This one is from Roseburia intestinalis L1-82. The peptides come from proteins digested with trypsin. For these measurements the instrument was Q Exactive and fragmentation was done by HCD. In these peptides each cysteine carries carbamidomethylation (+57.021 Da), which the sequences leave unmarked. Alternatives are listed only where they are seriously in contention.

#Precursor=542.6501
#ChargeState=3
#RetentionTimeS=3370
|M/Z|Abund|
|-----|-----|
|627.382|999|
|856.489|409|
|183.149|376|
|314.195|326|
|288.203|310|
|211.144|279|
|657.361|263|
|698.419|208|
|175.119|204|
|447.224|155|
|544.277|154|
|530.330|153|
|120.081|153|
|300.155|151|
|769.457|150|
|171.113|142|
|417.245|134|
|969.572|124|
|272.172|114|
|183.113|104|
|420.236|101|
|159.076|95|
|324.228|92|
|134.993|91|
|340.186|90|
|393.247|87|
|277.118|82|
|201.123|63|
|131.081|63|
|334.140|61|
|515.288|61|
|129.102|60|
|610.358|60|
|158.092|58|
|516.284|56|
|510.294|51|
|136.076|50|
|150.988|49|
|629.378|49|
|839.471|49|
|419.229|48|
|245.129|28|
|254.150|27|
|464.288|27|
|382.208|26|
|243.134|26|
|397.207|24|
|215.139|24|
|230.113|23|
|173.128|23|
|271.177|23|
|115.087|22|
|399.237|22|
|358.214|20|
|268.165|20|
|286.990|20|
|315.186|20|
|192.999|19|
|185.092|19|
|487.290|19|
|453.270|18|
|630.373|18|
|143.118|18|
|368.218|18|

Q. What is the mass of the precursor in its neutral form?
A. The value is 1624.928 Da, the product of (m/z − 1.00728) and 3.

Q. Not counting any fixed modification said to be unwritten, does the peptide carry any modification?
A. No modification to report.

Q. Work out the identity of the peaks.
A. y1 +R 175.119, y2 +L 288.203, y3 +E 417.245, y4 +I 530.330, y5 +P 627.382, y5²⁺ 314.195, y6 +A 698.419, y7 +A 769.457, y8 +S 856.489, y9 +I 969.572, b2 +LG 171.113, b3 +E 300.155, b4 +F 447.224, b5 +P 544.277, b6 +I 657.361, y1-NH3 158.092, y2-NH3 271.177, y3-H2O 399.237, y5-NH3 610.358, y8-NH3²⁺ 420.236, b8-H2O 839.471, a2 143.118, a4 419.229, a5 516.284, internal SA-CO 131.081, internal SA 159.076, internal IS-CO 173.128, internal IS-H2O 183.113, internal PI-CO 183.149, internal IS 201.123, internal PI 211.144, internal IE-CO 215.139, internal SAA 230.113, internal IE 243.134, internal FP 245.129, internal EF 277.118, internal PII 324.228, internal GEF 334.140, internal PIE 340.186, internal FPI 358.214, internal PIEL 453.270, imm. F 120.081

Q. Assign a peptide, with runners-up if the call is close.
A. {"LGEFPIISAAPIELR": 0.99}